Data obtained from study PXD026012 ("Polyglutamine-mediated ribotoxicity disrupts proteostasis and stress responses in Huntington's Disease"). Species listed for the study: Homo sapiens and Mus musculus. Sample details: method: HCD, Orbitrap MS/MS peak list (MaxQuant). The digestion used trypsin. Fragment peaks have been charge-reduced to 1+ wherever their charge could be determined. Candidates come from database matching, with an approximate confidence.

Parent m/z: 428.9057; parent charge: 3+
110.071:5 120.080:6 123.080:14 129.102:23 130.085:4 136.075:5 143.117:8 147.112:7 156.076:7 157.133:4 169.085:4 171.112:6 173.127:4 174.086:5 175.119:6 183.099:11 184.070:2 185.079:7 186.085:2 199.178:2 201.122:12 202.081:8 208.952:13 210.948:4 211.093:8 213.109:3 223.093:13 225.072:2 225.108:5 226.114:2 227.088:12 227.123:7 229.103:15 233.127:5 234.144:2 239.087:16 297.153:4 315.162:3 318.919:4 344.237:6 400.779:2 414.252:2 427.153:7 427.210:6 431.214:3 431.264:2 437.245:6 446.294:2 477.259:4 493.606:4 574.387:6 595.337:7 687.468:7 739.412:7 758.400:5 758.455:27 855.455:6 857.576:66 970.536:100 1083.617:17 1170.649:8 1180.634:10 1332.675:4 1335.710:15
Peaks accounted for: 970.536 y8, 758.455 y6, 1083.617 y9, 202.081 b2, 1170.649 y10, 175.119 y1, 437.245 y7 2+, 174.086 a2, 297.153 b3-H2O, 477.259 y8-NH3 2+, 315.162 b3, 184.070 b2-H2O
Sequence: NSLPDSVQIRR
Estimated probability: 99%
Mods: none | Molecular formula: C53H93N19O18 | Monoisotopic mass: 1283.6946 Da | Mass error: +0.5 ppm | Share of listed intensity explained: 32% | Bond coverage: 6 of 10 | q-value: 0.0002 | From protein: Eukaryotic translation initiation factor 6 (Eif6, O55135) | Location: 86-96 | Neutral mass: 1283.695 Da | Order not shown by the fragments: S6-R10